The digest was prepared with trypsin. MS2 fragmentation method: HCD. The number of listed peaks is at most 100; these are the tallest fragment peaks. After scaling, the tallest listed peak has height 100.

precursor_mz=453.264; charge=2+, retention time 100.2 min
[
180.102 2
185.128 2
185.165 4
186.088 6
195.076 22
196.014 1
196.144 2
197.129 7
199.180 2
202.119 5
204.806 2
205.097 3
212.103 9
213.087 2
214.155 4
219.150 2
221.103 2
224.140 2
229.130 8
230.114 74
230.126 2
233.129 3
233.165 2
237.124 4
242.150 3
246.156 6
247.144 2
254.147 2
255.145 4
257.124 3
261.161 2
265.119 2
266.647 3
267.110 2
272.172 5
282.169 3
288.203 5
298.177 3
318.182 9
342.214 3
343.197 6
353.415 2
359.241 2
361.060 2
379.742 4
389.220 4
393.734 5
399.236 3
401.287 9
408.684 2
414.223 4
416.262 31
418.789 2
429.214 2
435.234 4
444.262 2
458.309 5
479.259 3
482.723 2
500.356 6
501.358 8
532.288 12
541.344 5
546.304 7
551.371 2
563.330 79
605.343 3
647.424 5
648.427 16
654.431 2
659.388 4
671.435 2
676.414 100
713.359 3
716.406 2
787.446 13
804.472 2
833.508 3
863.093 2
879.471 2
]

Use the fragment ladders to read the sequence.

From precursor m/z 453.264 and charge 2+, the neutral mass comes to 904.513 Da.

y ladder as read from the C-terminus, with water plus a proton (19.018) as the base:
y2 246.156: +227.138 = a gap (could be A + R, or L/I + N, or Q + V, in either order)
y3 359.241: +113.085 = L/I
y4 416.262: +57.021 = G
y5 563.330: +147.068 = F
y6 676.414: +113.084 = L/I
y7 804.472: +128.058 = Q
MH+ - last y ion: 101.05 = T

Reading the b ions from the N-terminus, with a proton (1.007) as the start:
b2 230.114: +229.107 = a gap (could be Q + T, in either order)
b3 343.197: +113.083 = L/I

The steps fix TQLFGL<227.138>, where a mass stands for residues that they leave open. Read L as L or I.

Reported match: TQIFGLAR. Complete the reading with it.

Gap 227.138 -> AR (227.138)
Peptide mass: 904.513 Da (calculated).

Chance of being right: 0.99
Fragment matches: 185.128: LA internal; 202.119: a2; 205.097: FG internal; 212.103: b2-H2O; 213.087: b2-NH3; 214.155: QI-CO internal; 229.130: y2-NH3; 230.114: b2; 233.165: IF-CO internal; 242.150: QI internal; 246.156: y2; 261.161: IF internal; 282.169: y5++; 318.182: IFG internal; 342.214: y3-NH3; 343.197: b3; 359.241: y3; 389.220: QIF internal; 399.236: y4-NH3; 416.262: y4; 444.262: prec-H2O++; 546.304: y5-NH3; 563.330: y5; 659.388: y6-NH3; 676.414: y6; 787.446: y7-NH3; 804.472: y7
Likely interfering peptide: AGQFVIIR, 2+, precursor 452.27. Ions: 257.124: b3; 288.203: y2; 401.287: y3; 500.356: y4; 647.424: y5